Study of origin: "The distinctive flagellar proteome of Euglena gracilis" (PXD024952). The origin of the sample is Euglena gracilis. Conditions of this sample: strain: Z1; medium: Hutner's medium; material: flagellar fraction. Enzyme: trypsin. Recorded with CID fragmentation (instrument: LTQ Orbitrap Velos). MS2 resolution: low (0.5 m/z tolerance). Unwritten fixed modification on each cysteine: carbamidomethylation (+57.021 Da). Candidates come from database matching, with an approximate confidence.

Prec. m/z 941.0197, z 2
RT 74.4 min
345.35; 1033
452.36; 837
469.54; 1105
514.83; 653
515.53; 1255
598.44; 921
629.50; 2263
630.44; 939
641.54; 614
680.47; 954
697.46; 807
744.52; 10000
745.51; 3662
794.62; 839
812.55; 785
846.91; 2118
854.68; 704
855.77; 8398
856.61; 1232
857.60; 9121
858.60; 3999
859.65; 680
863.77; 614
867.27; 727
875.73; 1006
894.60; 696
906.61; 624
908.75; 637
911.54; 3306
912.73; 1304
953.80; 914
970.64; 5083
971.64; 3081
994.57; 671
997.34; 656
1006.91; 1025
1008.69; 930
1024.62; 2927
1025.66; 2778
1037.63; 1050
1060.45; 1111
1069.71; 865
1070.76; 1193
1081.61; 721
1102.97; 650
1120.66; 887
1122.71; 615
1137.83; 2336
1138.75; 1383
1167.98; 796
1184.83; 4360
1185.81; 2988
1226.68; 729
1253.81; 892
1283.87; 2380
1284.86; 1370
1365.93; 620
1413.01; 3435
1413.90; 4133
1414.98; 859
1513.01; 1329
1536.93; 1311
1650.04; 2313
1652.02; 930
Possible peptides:
#1 GNPTVEVDVILDNGLLGR (prob. 0.90)
Modified residues: none; Monoisotopic mass: 1880.0003 Da; Mass error: +13.0 ppm; Cleavages seen: 12 of 17; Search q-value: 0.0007
What each peak is: 345.35 [y(3)] | 515.53 [y(5)] | 629.50 [y(6)] | 744.52 [y(7)] | 857.60 [y(8)] | 970.64 [y(9)] | 1069.71 [y(10)] | 1184.83 [y(11)] | 1283.87 [y(12)] | 1413.01 [y(13)] | 855.77 [y(16)^2] | 469.54 [b(5)] | 598.44 [b(6)] | 697.46 [b(7)] | 812.55 [b(8)] | 911.54 [b(9)] | 1024.62 [b(10)] | 1137.83 [b(11)] | 1536.93 [b(15)] | 1650.04 [b(16)] | 452.36 [b(5)-NH3] | 680.47 [b(7)-NH3] | 794.62 [b(8)-H2O] | 894.60 [b(9)-NH3] | 1120.66 [b(11)-NH3] | 630.44 [y(6) isotope] | 745.51 [y(7) isotope] | 858.60 [y(8) isotope] | 971.64 [y(9) isotope] | 1138.75 [b(11) isotope] | 1185.81 [y(11) isotope] | 1284.86 [y(12) isotope]